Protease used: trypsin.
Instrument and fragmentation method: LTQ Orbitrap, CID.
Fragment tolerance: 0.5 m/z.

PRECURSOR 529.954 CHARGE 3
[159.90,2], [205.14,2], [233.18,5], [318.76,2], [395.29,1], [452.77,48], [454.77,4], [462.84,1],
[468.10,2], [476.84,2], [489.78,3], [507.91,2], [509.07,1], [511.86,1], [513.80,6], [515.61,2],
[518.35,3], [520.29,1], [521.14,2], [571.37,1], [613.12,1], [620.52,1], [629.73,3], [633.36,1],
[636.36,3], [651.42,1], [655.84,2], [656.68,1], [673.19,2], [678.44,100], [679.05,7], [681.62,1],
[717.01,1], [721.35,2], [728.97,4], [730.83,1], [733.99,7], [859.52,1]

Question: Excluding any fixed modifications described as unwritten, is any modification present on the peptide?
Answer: No, nothing to report.

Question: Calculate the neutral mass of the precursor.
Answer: 1586.840 Da, found by subtracting 1.00728 from the m/z and multiplying the difference by 3.

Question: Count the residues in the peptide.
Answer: Its length is 15 residues.

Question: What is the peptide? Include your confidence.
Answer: MTPGQTGVKEIDALK - almost certain, 99%

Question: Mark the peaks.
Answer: 205.14 is a2+, 233.18 is b2+, 452.77 is y13+++, 655.84 is b13-H2O++, 678.44 is y13++, 721.35 is b14++, 728.97 is y14++

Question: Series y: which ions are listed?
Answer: y13 and y14.

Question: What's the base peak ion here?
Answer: You are looking at y13++ at m/z 678.44, which corresponds to the last 13 residues (PGQTGVKEIDALK), charge 2+.

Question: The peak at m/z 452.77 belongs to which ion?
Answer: m/z 452.77 = y13+++; the last 13 residues (PGQTGVKEIDALK), charge 3+.